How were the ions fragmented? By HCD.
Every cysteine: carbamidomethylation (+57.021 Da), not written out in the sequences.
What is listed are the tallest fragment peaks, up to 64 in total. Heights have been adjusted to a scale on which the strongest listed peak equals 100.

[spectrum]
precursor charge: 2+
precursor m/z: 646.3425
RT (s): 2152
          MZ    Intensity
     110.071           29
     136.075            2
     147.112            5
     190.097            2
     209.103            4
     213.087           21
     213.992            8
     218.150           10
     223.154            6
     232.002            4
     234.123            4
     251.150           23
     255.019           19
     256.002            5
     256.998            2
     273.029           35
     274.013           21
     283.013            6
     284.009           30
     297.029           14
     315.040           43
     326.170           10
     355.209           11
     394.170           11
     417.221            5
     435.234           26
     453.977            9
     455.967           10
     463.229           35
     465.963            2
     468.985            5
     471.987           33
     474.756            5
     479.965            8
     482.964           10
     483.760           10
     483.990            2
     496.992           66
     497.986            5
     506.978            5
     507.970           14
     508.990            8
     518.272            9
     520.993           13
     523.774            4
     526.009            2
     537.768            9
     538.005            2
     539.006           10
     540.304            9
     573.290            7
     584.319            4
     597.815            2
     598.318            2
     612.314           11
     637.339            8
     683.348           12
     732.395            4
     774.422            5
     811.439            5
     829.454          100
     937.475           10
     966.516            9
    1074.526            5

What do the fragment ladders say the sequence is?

For the precursor at m/z 646.3425 in charge state 2+, the neutral mass is 1290.670 Da.

From a start of water plus a proton (19.018), the y ions read from the C-terminal end:
y1 147.112: +128.094 = K
y2 218.150: +71.038 = A
y3 355.209: +137.059 = H
y4 518.272: +163.063 = Y
y6 732.395: +214.123 = a gap consistent with L/I + T
y7 829.454: +97.059 = P
y8 966.516: +137.062 = H
Interval from the last y ion to the full peptide (MH+): 325.16 = an unread stretch

b ions in order from the N-terminus, measured from a proton (1.007):
b2 213.087: +212.080 = a gap consistent with D + P
b3 326.170: +113.083 = L/I
b4 463.229: +137.059 = H
b? 774.422: +311.193 = an unread stretch
b? 937.475: +163.053 = Y
b? 1074.526: +137.051 = H
MH+ less water exceeds the last b ion by 199.14, corresponding to a gap consistent with A + K

Sequence with mass gaps: (212.080 Da)LHP(214.123 Da)YHAK. L stands for leucine or isoleucine, which have the same mass.

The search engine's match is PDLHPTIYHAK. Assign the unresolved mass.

PD accounts for the 212.080 gap (calc. 212.080).
TI accounts for the 214.123 gap (calc. 214.132).
Total: 1290.672 Da calculated, 1290.670 Da from the precursor.

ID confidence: firm, 99%
Assignments: 829.454 [y7], 463.229 [b4], 110.071 [imm. H], 435.234 [a4], 213.087 [b2], 683.348 [int PTIYHA], 612.314 [int PTIYH], 355.209 [y3], 218.150 [y2], 937.475 [b8], 326.170 [b3], 483.760 [y8++], 540.304 [y9++], 537.768 [b9++], 518.272 [y4], 966.516 [y8], 637.339 [precursor-H2O++], 573.290 [b10++], 811.439 [y7-H2O], 774.422 [b7], 474.756 [y8-H2O++], 147.112 [y1], 1074.526 [b9], 732.395 [y6], 598.318 [y10++ 13C], 136.075 [imm. Y], 597.815 [y10++]